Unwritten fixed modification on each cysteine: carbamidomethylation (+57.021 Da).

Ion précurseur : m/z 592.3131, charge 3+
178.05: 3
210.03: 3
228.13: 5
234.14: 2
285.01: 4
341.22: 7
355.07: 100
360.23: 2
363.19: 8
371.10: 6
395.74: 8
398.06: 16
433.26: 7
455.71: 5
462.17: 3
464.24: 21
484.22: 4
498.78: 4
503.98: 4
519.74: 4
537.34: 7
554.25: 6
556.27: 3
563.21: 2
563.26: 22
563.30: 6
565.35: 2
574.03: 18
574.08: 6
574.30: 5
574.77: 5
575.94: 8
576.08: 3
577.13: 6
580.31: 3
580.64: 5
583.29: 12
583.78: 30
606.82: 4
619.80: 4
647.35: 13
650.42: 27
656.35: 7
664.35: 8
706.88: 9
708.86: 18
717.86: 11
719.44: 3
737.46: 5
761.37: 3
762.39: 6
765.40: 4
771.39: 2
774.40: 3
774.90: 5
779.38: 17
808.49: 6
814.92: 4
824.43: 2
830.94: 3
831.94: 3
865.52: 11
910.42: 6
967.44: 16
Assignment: LNIPVISAGMDTVTESK
Conf.: 99%
Chemical formula: C76H131N19O27S
Mass error: -0.4 ppm
Cleavages seen: 13 of 16
From protein: Inosine-5'-monophosphate dehydrogenase (guaB, P65169)
Taxon: Staphylococcus aureus
Annotation:
228.13  b2
234.14  y2
341.22  b3
363.19  y3
455.71  y8++
464.24  y4
484.22  y9++
519.74  y10++
537.34  b5
554.25  y11-H2O++
563.26  y11++
563.30  y5
619.80  y12++
650.42  b6
664.35  y6
708.86  y14-H2O++
717.86  y14++
719.44  b7-H2O
737.46  b7
761.37  y7-H2O
765.40  y15-H2O++
774.40  y15++
774.90  y15++ isotope
779.38  y7
808.49  b8
865.52  b9
910.42  y8
967.44  y9

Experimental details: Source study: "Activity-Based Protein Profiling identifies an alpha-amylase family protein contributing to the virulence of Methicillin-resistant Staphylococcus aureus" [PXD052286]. The sample comes from Staphylococcus aureus. Recorded for this sample: strain: USA300 JE2; material: cells; medium: tryptic soy agar with 100 mM MgCl2; time: 24 h growth; extract: streptavidin enrichment of probe-labelled proteins. The protease here was trypsin. These are CID spectra acquired on LTQ Orbitrap.